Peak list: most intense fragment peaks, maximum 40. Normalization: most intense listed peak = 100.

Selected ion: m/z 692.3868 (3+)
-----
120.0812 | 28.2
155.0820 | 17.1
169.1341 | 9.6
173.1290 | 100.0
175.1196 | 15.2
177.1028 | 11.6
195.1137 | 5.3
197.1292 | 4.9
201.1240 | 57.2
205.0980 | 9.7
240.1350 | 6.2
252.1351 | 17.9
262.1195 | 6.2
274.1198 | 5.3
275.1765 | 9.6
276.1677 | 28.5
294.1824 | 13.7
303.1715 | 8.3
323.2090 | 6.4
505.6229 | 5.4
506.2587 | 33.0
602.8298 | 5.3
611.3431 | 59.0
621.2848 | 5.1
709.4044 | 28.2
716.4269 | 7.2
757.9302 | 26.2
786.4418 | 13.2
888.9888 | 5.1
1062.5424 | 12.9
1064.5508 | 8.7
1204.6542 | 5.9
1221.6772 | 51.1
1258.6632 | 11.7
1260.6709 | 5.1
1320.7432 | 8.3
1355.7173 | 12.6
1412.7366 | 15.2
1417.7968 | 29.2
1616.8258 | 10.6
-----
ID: SLVGFGPPVPAK[TMTpro]DTETR
How sure: 99%
Mods: a TMTpro tag on K12
Chemical formula: C87[13C]7H152N22[15N]2O28
Error: +0.1 ppm
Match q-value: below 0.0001
Source protein: SRC kinase signaling inhibitor 1 (Srcin1, Q9QWI6)
Organism: Mus musculus
Neutral mass: 2074.139 Da
Order taken from the database: S1-L2, V3-F5, P10-K12, T14-E15
Ion assignments: {"imm. F": 120.0812, "int. GP": 155.0820, "int. PV-CO": 169.1341, "a2": 173.1290, "y1": 175.1196, "int. GF-CO": 177.1028, "int. PP": 195.1137, "int. PV": 197.1292, "b2": 201.1240, "int. GF": 205.0980, "int. GPP": 252.1351, "int. GFG": 262.1195, "y2": 276.1677, "int. PPV": 294.1824, "y4": 506.2587, "y8-NH3++": 602.8298, "y8++": 611.3431, "y5": 621.2848, "y10++": 709.4044, "int. PAK[TMTpro]D": 716.4269, "y11++": 757.9302, "y12++": 786.4418, "y8-NH3": 1204.6542, "y8": 1221.6772, "y9": 1320.7432, "y10": 1417.7968}

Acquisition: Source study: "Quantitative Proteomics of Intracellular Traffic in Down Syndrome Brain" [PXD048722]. Sample from Mus musculus. The study asks whether chronic fluoxetine treatment in young adulthood changes the synaptic proteome of the cerebral cortex in the Ts65Dn Down syndrome mouse model compared with euploid littermates. Male trisomic and euploid mice received fluoxetine or water from 28 to 88 days of age (4 per group), and synaptic fractions were compared by multiplexed quantitative proteomics. Recorded for this sample: strain: Ts65Dn x B6C3F1 offspring; material: cerebral cortex synaptic fraction; extract: Triton-insoluble synaptic fraction. Digestion: trypsin. Run on Orbitrap Fusion.